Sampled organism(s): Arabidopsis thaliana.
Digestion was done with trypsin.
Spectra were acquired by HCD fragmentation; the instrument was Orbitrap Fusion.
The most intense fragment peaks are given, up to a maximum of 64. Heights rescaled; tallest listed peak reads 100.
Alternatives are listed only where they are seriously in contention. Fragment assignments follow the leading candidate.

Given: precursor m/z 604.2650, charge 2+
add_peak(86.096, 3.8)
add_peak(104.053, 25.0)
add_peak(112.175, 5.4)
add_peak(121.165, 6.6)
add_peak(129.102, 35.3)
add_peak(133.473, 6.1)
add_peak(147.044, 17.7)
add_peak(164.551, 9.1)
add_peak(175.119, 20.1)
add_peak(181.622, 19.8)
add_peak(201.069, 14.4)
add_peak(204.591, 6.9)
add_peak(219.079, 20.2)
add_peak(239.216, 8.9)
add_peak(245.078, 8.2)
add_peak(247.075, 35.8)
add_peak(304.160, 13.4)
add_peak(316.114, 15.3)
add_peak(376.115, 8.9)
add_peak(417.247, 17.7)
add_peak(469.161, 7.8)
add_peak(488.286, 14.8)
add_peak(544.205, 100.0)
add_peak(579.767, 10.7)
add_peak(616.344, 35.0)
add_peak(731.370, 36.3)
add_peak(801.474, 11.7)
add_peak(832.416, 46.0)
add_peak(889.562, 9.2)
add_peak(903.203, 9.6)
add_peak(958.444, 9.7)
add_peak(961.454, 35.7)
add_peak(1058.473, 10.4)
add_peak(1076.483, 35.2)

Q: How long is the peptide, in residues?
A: 10 amino acid residues.

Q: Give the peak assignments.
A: 175.119 -> y1, 304.160 -> y2, 417.247 -> y3, 488.286 -> y4, 616.344 -> y5, 731.370 -> y6, 832.416 -> y7, 961.454 -> y8, 1076.483 -> y9, 247.075 -> b2, 376.115 -> b3, 1058.473 -> y9-H2O, 219.079 -> a2, 245.078 -> internal DE, 86.096 -> imm(L/I), 104.053 -> imm(M)

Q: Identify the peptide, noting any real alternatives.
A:
* MDETDQAIER (confidence 99%)

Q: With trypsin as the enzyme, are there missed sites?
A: No site was missed.